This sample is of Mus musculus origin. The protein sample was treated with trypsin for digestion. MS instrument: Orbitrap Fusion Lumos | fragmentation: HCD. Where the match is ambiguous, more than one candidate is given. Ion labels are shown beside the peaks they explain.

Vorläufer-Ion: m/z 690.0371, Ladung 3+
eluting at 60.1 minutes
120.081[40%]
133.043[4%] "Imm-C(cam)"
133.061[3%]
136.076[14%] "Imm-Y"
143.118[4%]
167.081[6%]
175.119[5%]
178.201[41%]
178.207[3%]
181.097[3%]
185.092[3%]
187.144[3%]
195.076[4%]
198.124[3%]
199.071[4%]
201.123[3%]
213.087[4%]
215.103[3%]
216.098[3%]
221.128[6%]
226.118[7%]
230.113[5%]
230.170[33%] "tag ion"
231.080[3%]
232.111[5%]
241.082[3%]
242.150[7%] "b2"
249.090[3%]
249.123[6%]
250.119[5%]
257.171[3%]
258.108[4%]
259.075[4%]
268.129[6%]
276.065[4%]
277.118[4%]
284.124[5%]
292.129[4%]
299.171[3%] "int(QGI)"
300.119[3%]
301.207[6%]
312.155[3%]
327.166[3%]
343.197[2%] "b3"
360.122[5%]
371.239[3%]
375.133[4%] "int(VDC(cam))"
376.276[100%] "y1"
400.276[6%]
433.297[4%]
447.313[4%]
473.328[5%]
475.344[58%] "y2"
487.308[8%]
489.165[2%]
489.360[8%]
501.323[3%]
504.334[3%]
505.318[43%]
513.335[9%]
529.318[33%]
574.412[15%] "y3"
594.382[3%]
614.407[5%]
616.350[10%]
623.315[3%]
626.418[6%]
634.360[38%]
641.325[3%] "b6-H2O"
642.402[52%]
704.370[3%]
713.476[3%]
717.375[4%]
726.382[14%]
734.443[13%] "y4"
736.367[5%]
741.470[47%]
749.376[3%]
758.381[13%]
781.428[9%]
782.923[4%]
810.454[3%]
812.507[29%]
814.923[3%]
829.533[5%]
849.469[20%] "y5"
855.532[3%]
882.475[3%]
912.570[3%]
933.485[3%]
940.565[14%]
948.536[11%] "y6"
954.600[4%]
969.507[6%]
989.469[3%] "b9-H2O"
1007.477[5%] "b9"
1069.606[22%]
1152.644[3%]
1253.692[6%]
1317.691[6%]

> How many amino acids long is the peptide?
16 residues in total.

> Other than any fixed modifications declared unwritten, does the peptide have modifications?
Yes, it bears carbamidomethylation on C13 and a TMT 6/10/11-plex tag on K16.

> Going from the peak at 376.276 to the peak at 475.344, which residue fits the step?
Gap of 99.068 observed, consistent with residue mass 99.068 for valine (V).

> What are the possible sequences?
LQTQSTYQGIVDC(cam)VVK(tmt) (prob. 0.99)

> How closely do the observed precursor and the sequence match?
Error in ppm: +1.0 (calculated m/z 690.0364).

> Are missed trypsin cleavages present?
The peptide contains none.